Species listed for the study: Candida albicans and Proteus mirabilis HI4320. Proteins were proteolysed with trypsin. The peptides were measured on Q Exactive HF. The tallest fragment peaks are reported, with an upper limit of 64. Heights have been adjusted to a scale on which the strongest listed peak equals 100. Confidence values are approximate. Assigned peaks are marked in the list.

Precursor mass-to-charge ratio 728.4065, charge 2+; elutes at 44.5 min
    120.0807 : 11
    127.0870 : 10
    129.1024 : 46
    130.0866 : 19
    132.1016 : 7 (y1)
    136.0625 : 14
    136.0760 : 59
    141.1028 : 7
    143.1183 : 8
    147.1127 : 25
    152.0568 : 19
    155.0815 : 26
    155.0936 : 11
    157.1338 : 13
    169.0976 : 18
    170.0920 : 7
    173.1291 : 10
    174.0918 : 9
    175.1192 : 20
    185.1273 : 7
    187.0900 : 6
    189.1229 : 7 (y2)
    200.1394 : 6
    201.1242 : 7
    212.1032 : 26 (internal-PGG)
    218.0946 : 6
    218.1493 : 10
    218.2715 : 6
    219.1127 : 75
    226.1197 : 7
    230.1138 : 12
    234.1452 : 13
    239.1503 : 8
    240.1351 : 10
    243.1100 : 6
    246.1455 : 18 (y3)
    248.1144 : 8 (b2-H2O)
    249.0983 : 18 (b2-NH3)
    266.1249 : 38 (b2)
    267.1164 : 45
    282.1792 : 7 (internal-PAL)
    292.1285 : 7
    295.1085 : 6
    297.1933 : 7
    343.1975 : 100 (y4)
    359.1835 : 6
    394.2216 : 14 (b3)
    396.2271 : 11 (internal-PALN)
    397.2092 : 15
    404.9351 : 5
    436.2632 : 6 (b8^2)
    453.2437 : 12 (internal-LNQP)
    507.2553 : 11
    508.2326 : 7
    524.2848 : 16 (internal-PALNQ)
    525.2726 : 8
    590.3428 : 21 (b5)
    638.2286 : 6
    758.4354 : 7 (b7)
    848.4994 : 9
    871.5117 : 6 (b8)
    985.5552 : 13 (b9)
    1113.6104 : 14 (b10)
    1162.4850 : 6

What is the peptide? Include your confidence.
1. HQKPVPALNQPGGI (near certain, 99%)

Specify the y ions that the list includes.
y1, y2, y3 and y4.

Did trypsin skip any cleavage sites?
It has none.